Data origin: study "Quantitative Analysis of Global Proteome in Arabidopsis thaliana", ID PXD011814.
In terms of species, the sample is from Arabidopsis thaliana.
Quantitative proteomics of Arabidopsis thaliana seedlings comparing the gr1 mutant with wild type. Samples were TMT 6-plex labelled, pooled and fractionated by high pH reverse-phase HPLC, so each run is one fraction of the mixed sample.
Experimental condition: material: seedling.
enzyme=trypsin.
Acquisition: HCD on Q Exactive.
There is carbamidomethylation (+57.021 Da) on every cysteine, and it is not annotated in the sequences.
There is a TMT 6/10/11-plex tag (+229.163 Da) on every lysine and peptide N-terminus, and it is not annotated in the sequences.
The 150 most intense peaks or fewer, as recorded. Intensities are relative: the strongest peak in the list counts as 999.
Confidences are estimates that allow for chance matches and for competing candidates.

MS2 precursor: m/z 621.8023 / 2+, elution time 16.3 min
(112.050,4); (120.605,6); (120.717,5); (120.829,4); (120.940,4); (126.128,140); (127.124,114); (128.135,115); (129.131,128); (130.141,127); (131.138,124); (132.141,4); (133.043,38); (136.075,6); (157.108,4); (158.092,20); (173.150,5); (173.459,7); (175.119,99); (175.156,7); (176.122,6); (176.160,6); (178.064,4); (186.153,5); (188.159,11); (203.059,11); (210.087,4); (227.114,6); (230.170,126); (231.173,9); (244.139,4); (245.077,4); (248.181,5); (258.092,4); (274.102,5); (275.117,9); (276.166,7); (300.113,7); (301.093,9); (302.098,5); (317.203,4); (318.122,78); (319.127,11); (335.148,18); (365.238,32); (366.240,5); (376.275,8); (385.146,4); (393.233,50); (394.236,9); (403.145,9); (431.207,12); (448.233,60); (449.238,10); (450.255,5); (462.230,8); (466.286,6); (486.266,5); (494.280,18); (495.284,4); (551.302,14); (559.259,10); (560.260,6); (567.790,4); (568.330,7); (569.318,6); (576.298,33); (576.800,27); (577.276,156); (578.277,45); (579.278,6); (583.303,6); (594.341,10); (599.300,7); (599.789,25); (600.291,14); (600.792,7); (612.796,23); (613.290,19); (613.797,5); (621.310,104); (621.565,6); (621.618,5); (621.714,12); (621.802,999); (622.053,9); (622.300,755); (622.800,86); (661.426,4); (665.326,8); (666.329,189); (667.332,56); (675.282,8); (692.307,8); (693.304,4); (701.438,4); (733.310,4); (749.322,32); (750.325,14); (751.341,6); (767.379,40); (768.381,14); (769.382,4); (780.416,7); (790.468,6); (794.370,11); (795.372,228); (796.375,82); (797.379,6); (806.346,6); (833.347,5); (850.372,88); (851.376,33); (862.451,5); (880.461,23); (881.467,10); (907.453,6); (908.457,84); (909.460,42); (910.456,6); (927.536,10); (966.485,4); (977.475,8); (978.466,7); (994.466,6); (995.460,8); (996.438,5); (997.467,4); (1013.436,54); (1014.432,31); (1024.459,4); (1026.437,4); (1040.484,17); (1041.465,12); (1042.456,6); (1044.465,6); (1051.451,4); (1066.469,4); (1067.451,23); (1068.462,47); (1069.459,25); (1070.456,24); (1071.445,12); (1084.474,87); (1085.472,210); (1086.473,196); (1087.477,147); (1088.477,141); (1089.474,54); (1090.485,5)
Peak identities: 175.119 = y1 | 335.148 = y2 | 448.233 = y3 | 577.276 = y4 | 692.307 = y5 | 749.322 = y6 | 850.372 = y7 | 393.233 = b1 | 494.280 = b2 | 551.302 = b3 | 666.329 = b4 | 795.372 = b5 | 908.457 = b6 | 157.108 = y1-H2O | 158.092 = y1-NH3 | 318.122 = y2-NH3 | 431.207 = y3-NH3 | 559.259 = y4-H2O | 675.282 = y5-NH3 | 833.347 = y7-NH3 | 365.238 = a1 | 466.286 = a2 | 767.379 = a5 | 880.461 = a6 | 612.796 = p-H2O 2+ | 613.290 = p-NH3 2+ | 621.802 = p 2+ | 245.077 = int(DE) | 274.102 = int(TGD) | 302.098 = int(GDE) | 403.145 = int(TGDE) | 133.043 = imm(C(cam)) | 136.075 = imm(Y) | 230.170 = tag ion | 126.128 = reporter | 127.124 = reporter | 128.135 = reporter | 129.131 = reporter | 130.141 = reporter | 131.138 = reporter | 132.141 = reporter 13C | 176.122 = y1 13C | 231.173 = tag ion 13C | 319.127 = y2-NH3 13C | 366.240 = a1 13C | 394.236 = b1 13C | 449.238 = y3 13C | 495.284 = b2 13C | 560.260 = y4-H2O 13C | 578.277 = y4 13C | 579.278 = y4 13C2 | 613.797 = p-NH3 2+ 13C | 622.300 = p 2+ 13C | 622.800 = p 2+ 13C2 | 667.332 = b4 13C | 693.304 = y5 13C | 750.325 = y6 13C | 768.381 = a5 13C | 769.382 = a5 13C2 | 796.375 = b5 13C | 797.379 = b5 13C2 | 851.376 = y7 13C | 881.467 = a6 13C | 909.460 = b6 13C | 910.456 = b6 13C2
Possible peptides:
- YTGDEICR: 0.99
Calculated monoisotopic mass: 1241.5913 Da; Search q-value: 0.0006; Neutral mass: 1241.590 Da